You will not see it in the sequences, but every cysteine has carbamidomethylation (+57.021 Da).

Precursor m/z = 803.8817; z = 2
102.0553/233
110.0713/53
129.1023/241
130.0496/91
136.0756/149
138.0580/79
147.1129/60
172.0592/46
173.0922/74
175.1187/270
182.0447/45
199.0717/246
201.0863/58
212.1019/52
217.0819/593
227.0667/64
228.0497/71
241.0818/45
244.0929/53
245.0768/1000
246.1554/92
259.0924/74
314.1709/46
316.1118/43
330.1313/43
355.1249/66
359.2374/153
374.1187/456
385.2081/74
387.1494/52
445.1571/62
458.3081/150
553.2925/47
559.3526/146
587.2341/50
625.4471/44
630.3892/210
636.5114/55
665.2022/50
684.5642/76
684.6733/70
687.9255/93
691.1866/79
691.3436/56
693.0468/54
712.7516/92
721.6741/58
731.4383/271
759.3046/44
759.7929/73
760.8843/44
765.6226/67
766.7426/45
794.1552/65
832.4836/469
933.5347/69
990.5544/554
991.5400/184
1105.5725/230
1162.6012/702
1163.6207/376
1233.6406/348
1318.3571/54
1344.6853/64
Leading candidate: N[Deamidated]EEAGDGTTTATVLAR, 0.99
Mods: deamidation on N1
Calculated monoisotopic mass: 1605.7482 Da
Share of listed intensity explained: 69%
Protein's organism: Homo sapiens
Measured neutral mass: 1605.749 Da
Order not fixed by the main ion series: N1-E2
Assignments:
102.0553/233 "E immonium"
110.0713/53 "none"
129.1023/241 "none"
130.0496/91 "none"
136.0756/149 "none"
138.0580/79 "none"
147.1129/60 "none"
172.0592/46 "none"
173.0922/74 "int TA"
175.1187/270 "y(1)"
182.0447/45 "none"
199.0717/246 "none"
201.0863/58 "int EA"
212.1019/52 "none"
217.0819/593 "a(2)"
227.0667/64 "b(2)-H2O"
228.0497/71 "b(2)-NH3"
241.0818/45 "int EE-H2O"
244.0929/53 "int AGD"
245.0768/1000 "b(2)"
246.1554/92 "y(2)"
259.0924/74 "int EE"
314.1709/46 "none"
316.1118/43 "none"
330.1313/43 "int EEA"
355.1249/66 "none"
359.2374/153 "y(3)"
374.1187/456 "b(3)"
385.2081/74 "none"
387.1494/52 "int EEAG"
445.1571/62 "b(4)"
458.3081/150 "y(4)"
553.2925/47 "y(11)++"
559.3526/146 "y(5)"
587.2341/50 "none"
625.4471/44 "none"
630.3892/210 "y(6)"
636.5114/55 "none"
665.2022/50 "none"
684.5642/76 "none"
684.6733/70 "none"
687.9255/93 "none"
691.1866/79 "none"
691.3436/56 "none"
693.0468/54 "none"
712.7516/92 "none"
721.6741/58 "none"
731.4383/271 "y(7)"
759.3046/44 "none"
759.7929/73 "none"
760.8843/44 "none"
765.6226/67 "none"
766.7426/45 "none"
794.1552/65 "none"
832.4836/469 "y(8)"
933.5347/69 "y(9)"
990.5544/554 "y(10)"
991.5400/184 "none"
1105.5725/230 "y(11)"
1162.6012/702 "y(12)"
1163.6207/376 "none"
1233.6406/348 "y(13)"
1318.3571/54 "none"
1344.6853/64 "y(14)-H2O"

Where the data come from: Taxon: Homo sapiens. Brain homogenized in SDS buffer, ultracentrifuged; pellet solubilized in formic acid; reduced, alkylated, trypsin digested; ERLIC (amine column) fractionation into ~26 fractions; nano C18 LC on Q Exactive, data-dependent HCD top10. Recorded for this sample: run type: fraction series; material: post-mortem brain tissue; clinical group: dementia; fraction: ERLIC fraction 19. Note that fragmentation was by HCD.